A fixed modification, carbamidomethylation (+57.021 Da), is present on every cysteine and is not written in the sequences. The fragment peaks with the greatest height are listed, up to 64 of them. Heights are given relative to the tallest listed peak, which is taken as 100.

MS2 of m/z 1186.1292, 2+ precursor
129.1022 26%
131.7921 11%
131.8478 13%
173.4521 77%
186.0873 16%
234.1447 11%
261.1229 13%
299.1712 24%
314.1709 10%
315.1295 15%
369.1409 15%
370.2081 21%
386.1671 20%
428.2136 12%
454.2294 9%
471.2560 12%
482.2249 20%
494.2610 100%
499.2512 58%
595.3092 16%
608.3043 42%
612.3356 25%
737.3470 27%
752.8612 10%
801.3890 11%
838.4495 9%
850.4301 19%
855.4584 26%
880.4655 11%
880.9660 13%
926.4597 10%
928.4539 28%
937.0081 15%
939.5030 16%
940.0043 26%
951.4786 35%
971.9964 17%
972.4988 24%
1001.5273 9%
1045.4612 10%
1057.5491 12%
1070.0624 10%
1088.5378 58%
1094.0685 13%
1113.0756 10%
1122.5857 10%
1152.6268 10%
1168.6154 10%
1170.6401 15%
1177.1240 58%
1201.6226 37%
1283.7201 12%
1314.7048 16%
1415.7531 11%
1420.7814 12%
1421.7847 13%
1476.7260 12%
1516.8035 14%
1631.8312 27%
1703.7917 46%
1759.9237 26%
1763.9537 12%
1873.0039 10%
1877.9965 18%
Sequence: IANAEIKDTTIIHTLENPYSK
ID confidence: almost certain, 99%
Modifications: none
Formula: C105H171N27O35
Monoisotopic mass: 2370.2431 Da
Explained intensity: 76%
Organism: Sulfurospirillum multivorans
Identified fragments: 234.1447 is y2; 494.2610 is y4; 608.3043 is y5; 737.3470 is y6; 850.4301 is y7; 951.4786 is y8; 1088.5378 is y9; 1201.6226 is y10; 1314.7048 is y11; 1415.7531 is y12; 1516.8035 is y13; 1631.8312 is y14; 1759.9237 is y15; 880.4655 is y15^2+; 1873.0039 is y16; 937.0081 is y16^2+; 1001.5273 is y17^2+; 1094.0685 is y19^2+; 299.1712 is b3; 370.2081 is b4; 499.2512 is b5; 612.3356 is b6; 855.4584 is b8; 1057.5491 is b10; 1170.6401 is b11; 1283.7201 is b12; 1420.7814 is b13; 1763.9537 is b16; 1877.9965 is b17; 939.5030 is b17^2+; 1113.0756 is b20^2+; 129.1022 is y1-18; 482.2249 is b5-17; 595.3092 is b6-17; 1152.6268 is b11-18; 471.2560 is a5; 1177.1240 is parent-18^2+; 186.0873 is int. AN; 261.1229 is int. PY; 314.1709 is int. AEI; 315.1295 is int. NAE; 386.1671 is int. ANAE; 428.2136 is int. NAEI; 454.2294 is int. LENP; 880.9660 is y15^2+ isotope; 940.0043 is b17^2+ isotope; 1421.7847 is b13 isotope

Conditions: The study's record names Sulfurospirillum multivorans and Sulfurospirillum cavolei NBRC 109482. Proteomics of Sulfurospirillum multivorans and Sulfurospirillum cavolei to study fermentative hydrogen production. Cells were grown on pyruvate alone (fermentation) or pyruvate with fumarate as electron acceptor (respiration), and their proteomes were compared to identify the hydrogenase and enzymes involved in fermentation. Conditions of this sample: material: cells; extract: crude extract, short SDS gel cleanup. Protein cleavage by trypsin. The spectra come from Orbitrap Fusion, and fragmentation was by HCD.